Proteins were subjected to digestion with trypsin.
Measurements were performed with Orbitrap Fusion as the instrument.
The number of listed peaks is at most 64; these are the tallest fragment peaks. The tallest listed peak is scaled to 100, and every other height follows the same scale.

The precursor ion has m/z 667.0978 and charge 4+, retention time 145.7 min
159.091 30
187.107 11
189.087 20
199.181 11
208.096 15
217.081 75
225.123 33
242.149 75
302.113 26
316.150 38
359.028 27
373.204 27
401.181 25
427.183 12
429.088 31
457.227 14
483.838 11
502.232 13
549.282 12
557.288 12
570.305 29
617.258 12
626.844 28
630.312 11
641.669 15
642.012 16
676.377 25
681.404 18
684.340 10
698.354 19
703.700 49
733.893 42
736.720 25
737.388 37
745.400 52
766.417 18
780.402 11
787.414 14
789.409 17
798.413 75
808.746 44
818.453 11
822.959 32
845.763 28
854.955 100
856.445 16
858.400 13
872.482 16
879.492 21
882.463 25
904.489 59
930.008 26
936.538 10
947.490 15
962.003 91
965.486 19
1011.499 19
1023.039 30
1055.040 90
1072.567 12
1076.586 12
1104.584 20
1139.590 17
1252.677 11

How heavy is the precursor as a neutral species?
First m/z − 1.00728, then × 4: 2664.362 Da.

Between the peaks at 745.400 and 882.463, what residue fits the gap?
Observed difference: 137.063. Matching residue: histidine (H). Residue mass: 137.059.

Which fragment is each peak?
854.955 y14^2+, 962.003 y16^2+, 1055.040 y17^2+, 242.149 b2, 217.081 internal-SE, 798.413 y13^2+, 904.489 y15^2+, 745.400 y6, 703.700 y17^3+, 808.746 y20^3+, 733.893 y12^2+, 316.150 internal-SEV, 225.123 b2-17, 822.959 y14-64^2+, 1023.039 y17-64^2+, 159.091 imm(W), 570.305 y9^2+, 626.844 y10^2+, 373.204 y6^2+, 302.113 internal-WD, 930.008 y16-64^2+, 736.720 y18^3+, 676.377 y11^2+, 882.463 y7, 401.181 internal-VWD, 1104.584 y18^2+, 189.087 internal-SE-28, 1011.499 y8, 766.417 y13-64^2+, 681.404 y6-64, 1139.590 y9, 789.409 y13-18^2+, 641.669 y16^3+, 457.227 internal-DVLE, 858.400 b7, 502.232 internal-SEVW, 549.282 y4, 557.288 b5, 1252.677 y10

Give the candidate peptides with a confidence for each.
LQSEVWDVLEDVIKEHPVM(ox)LNR
Conf.: near certain
Alternative assignments: none

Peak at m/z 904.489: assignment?
The peak at m/z 904.489 is assigned to y15^2+, which represents the last 15 residues (VLEDVIKEHPVMLNR), charge 2+.

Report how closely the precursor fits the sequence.
The computed m/z is 667.0968; the error is therefore +1.5 ppm.

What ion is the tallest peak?
Ion y14^2+ is the peak at m/z 854.955: the last 14 residues (LEDVIKEHPVMLNR), charge 2+.

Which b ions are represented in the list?
b2, b5 and b7.